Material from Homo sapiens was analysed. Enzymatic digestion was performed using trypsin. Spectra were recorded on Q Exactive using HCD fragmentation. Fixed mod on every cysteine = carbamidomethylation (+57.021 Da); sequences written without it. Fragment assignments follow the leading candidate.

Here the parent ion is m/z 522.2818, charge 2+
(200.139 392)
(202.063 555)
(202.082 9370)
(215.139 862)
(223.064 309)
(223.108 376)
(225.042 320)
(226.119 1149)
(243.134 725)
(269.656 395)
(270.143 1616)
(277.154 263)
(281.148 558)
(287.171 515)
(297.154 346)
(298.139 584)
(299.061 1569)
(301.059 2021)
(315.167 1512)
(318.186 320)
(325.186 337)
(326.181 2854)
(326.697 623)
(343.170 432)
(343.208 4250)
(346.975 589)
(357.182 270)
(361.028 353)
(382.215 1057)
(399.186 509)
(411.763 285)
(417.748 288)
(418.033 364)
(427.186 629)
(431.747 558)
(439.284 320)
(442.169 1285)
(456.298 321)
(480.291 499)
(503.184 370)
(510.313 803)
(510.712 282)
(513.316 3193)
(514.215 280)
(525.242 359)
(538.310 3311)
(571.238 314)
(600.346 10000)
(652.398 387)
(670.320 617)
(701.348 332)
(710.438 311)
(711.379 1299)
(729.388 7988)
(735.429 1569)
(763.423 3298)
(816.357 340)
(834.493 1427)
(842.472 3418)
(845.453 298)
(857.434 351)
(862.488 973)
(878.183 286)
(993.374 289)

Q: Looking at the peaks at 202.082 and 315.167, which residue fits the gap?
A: The spacing comes out at 113.085. That corresponds to leucine or isoleucine (L/I), residue mass 113.084.

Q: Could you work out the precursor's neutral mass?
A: Result 1042.549 Da; calc: (m/z − 1.00728) × 2.

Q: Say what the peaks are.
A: y3+ +PAR 343.21, y5+ +GI 513.32, y6+ +S 600.35, y7+ +E 729.39, y8+ +L 842.47, b2+ +SN 202.08, b3+ +L 315.17, b7+ 701.35, y3-NH3+ 326.18, y7-H2O+ 711.38, b3-H2O+ 297.15, b3-NH3+ 298.14, b4-NH3+ 427.19, b5-NH3+ 514.22, b6-NH3+ 571.24, a3+ 287.17, internal-LE-CO 215.14, internal-LE 243.13

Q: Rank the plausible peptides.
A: SNLESGIPAR (near certain, 99%)

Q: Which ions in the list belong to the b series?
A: b2, b3 and b7.

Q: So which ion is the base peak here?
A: The identity of the m/z 600.346 peak is y6+: the last 6 residues (SGIPAR), charge 1+.

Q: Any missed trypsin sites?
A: There are none.